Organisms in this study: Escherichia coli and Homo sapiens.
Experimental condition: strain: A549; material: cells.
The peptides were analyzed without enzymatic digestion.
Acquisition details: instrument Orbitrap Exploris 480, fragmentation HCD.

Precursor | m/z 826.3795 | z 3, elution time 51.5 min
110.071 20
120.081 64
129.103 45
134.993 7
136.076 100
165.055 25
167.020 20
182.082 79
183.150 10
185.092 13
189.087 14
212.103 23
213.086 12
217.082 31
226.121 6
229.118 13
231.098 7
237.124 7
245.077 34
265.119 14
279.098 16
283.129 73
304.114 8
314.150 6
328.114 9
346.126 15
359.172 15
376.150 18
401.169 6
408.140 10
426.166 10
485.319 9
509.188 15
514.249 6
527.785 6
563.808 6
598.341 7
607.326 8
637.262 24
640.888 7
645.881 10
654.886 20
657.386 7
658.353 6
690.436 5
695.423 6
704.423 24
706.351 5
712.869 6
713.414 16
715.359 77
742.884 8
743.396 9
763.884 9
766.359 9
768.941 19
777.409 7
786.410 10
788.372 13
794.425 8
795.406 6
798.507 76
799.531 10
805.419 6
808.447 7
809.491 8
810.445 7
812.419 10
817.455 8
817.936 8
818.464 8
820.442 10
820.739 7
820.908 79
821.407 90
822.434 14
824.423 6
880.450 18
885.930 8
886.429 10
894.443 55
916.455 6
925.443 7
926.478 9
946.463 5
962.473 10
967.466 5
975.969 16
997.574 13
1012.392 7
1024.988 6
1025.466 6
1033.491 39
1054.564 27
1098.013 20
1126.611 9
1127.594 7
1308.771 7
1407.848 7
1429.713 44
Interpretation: SESPIKGRAQPYDPNFYDETY
Confidence: 0.99
Could also be: nothing close
Precursor error: -0.7 ppm
Intensity explained: 62%
Source protein: Heterogeneous nuclear ribonucleoprotein K (HNRNPK, P61978)
Location: 214-234
Species: Homo sapiens
Annotation:
F immonium: 120.081
Y immonium: 136.076
y1+: 182.082
SP internal: 185.092
a2+: 189.087
PN internal: 212.103
DP internal: 213.086
b2+: 217.082
QP internal: 226.121
ET internal: 231.098
DE internal: 245.077
y2-H2O+: 265.119
YD internal: 279.098
y2+: 283.129
b3+: 304.114
DET-H2O internal: 328.114
DET internal: 346.126
PNF internal: 359.172
PYD internal: 376.150
b4+: 401.169
YDE internal: 408.140
FYD internal: 426.166
y4-H2O+: 509.188
b5+: 514.249
b10++: 527.785
PNFYD internal: 637.262
b13-H2O++: 706.351
b13++: 715.359
b14++: 763.884
b15++: 820.908
b15++ isotope: 821.407
b16-NH3++: 885.930
b16-NH3++ isotope: 886.429
b16++: 894.443
b17-NH3++: 967.466
b17++: 975.969
b18++: 1033.491
b10+: 1054.564
b19++: 1098.013
b13+: 1429.713